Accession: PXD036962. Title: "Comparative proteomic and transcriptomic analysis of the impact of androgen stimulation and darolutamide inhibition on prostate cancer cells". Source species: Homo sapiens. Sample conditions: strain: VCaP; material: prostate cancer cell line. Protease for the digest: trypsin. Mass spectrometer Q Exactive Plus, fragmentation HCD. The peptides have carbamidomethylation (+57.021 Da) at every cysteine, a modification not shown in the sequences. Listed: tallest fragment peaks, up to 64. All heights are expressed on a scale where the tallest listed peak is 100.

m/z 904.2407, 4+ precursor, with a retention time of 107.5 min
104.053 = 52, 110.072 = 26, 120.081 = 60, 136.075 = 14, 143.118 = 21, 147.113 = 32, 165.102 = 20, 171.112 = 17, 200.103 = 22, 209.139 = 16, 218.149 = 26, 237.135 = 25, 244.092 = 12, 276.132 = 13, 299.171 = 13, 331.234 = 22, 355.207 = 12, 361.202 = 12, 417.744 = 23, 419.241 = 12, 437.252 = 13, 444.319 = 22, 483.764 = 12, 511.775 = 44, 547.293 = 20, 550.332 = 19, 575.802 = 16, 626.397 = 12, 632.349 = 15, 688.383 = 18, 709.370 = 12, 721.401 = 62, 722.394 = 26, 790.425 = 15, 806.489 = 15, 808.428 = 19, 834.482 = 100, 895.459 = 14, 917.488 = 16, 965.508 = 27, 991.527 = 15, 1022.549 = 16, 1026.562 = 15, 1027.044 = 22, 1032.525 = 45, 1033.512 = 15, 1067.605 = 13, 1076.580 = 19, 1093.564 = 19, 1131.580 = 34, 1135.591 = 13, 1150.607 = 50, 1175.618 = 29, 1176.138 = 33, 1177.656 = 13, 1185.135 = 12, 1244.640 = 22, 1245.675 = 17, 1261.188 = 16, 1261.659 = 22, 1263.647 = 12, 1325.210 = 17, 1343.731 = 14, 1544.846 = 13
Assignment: unknown
Observed mass: 3612.934 Da